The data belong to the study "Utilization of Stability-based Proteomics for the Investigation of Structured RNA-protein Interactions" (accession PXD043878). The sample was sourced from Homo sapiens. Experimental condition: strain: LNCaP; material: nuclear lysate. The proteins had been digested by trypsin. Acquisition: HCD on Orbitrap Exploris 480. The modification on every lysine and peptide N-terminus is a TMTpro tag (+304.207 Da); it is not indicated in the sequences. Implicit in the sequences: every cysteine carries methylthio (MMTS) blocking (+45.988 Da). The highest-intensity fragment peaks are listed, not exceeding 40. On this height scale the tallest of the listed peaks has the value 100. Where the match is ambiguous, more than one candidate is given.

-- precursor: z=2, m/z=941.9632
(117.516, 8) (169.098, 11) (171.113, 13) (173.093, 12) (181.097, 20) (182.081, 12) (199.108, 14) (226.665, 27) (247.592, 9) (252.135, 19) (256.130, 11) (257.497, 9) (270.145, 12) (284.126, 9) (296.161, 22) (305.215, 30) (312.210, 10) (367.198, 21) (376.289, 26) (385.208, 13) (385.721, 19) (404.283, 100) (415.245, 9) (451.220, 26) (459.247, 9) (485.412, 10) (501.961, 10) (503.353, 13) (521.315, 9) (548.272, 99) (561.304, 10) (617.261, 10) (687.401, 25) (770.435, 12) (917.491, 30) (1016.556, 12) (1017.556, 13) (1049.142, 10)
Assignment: VPADTEVVCAPPTAY 99%
Formula: C77[13C]7H132N16[15N]2O26S2
Monoisotopic mass: 1881.9177 Da
Precursor mass error: -3.1 ppm
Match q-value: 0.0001
From protein: Triosephosphate isomerase (TPI1, P60174)
Protein positions: 34-48
Species: Homo sapiens
Neutral mass: 1881.912 Da
Specificity: one end was not made by the enzyme
Residues whose order the peaks leave open: P2-D4, T5-E6, V8-A10, P12-A14
Interpreted peaks: 182.08 (y1), 451.22 (y4), 548.27 (y5), 404.28 (b1), 687.40 (b4), 917.49 (b6), 1016.56 (b7), 770.44 (b5-H2O), 376.29 (a1), 169.10 (int(PA)), 171.11 (int(PT-CO)), 173.09 (int(TA)), 181.10 (int(PT-H2O)), 199.11 (int(PT)), 252.14 (int(PTA-H2O)), 270.15 (int(PTA)), 284.13 (int(PAD)), 296.16 (int(PPT)), 367.20 (int(APPT)), 305.22 (intact tag), 1017.56 (b7 13C)